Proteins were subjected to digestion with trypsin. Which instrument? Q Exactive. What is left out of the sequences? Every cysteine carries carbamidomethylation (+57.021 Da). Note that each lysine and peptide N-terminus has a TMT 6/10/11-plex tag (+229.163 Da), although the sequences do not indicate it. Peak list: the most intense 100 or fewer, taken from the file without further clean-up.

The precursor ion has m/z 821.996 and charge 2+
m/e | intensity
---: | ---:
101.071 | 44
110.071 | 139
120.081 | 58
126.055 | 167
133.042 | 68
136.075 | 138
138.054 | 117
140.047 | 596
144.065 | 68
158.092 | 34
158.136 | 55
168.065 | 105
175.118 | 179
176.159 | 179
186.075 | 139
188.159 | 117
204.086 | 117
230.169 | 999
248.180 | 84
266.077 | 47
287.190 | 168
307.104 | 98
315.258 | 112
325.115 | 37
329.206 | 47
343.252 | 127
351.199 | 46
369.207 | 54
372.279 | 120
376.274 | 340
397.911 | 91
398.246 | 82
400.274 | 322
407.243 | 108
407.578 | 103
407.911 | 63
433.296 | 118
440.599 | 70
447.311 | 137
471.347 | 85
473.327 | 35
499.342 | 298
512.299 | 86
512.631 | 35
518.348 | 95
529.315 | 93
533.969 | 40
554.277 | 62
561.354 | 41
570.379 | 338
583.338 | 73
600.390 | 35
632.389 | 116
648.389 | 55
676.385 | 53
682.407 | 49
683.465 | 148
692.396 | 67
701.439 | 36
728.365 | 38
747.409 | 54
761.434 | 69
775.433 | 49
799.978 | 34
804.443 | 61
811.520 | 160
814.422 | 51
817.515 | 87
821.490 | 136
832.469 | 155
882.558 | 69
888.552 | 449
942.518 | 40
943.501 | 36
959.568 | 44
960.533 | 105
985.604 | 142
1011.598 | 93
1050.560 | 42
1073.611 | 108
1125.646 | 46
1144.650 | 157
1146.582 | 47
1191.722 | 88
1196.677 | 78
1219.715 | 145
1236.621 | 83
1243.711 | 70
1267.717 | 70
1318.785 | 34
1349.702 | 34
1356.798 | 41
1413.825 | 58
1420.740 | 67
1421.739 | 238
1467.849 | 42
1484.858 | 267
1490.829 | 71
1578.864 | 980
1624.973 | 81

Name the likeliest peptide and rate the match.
{"GLVALQAENAAK": "99%"}

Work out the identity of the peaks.
376.274 [y1] | 447.311 [y2] | 518.348 [y3] | 632.389 [y4] | 761.434 [y5] | 832.469 [y6] | 960.533 [y7] | 1073.611 [y8] | 1144.650 [y9] | 1243.711 [y10] | 1356.798 [y11] | 287.190 [b1] | 400.274 [b2] | 499.342 [b3] | 570.379 [b4] | 683.465 [b5] | 811.520 [b6] | 882.558 [b7] | 1011.598 [b8] | 1125.646 [b9] | 1196.677 [b10] | 1267.717 [b11] | 942.518 [y7-H2O] | 943.501 [y7-NH3] | 372.279 [a2] | 471.347 [a3] | 101.071 [imm Q] | 230.169 [whole tag]

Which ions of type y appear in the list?
y1, y2, y3, y4, y5, y6, y7, y8, y9, y10 and y11.

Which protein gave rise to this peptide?
Uncharacterized protein (NEMVEDRAFT_v1g212735, A7SID0), residues 230 to 241.

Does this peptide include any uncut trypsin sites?
Missed sites: 0.